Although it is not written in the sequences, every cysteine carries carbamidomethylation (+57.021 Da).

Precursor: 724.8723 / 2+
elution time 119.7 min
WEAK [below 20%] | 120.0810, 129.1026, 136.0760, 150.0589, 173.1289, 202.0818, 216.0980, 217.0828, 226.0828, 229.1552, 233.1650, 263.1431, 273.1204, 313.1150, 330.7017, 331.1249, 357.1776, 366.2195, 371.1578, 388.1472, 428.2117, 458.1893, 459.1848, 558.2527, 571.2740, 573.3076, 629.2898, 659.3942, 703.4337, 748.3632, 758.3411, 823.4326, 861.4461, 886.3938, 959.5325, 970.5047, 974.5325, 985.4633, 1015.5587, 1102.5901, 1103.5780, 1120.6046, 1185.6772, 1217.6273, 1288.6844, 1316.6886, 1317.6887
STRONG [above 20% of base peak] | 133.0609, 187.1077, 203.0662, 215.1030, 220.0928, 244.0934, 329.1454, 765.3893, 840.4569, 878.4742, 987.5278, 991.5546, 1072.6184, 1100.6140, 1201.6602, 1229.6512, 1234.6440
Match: DVNELLRFIESN, 0.99
Error: -0.5 ppm; Matched intensity: 79%; Backbone bonds with an ion: 10 of 11; Measured neutral mass: 1447.730 Da; Peptide ends: one end was not made by the enzyme; Order not shown by the fragments: D1-V2
Marked peaks: y_1 133.0609; a_2 187.1077; y_2 220.0928; b_10 1229.6512; a_9 1072.6184; y_7 878.4742; b_9 1100.6140; y_10 1234.6440; b_8 987.5278; b_7 840.4569; y_8 991.5546; b_3 329.1454; internal NE 244.0934; y_2-NH3 203.0662; y_6 765.3893; a_10 1201.6602; b_2 215.1030; y_9 1120.6046; b_4 458.1893; a_8 959.5325; y_3-H2O 331.1249; y_10-NH3 1217.6273; y_6-NH3 748.3632; imm(F) 120.0810; a_11 1288.6844; internal NE-CO 216.0980; y_8-NH3 974.5325; y_7-NH3 861.4461; y_9-NH3 1103.5780; b_11 iso1 1317.6887; y_9-H2O 1102.5901; internal NEL 357.1776; b_11 1316.6886; b_7-NH3 823.4326; b_8-NH3 970.5047; internal ES 217.0828; b_5 571.2740; internal NE-H2O 226.0828; y_2-H2O 202.0818

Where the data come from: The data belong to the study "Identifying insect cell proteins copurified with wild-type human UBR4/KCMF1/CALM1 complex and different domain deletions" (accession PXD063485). Taxonomy: Trichoplusia ni. Sample details: strain: High Five cells; material: purified recombinant human UBR4/KCMF1/CALM1 complex with copurified insect proteins; extract: HisTrap affinity and size-exclusion purification. Proteolysis: Asp-N. Instrument = Orbitrap Exploris 480; fragmentation = HCD.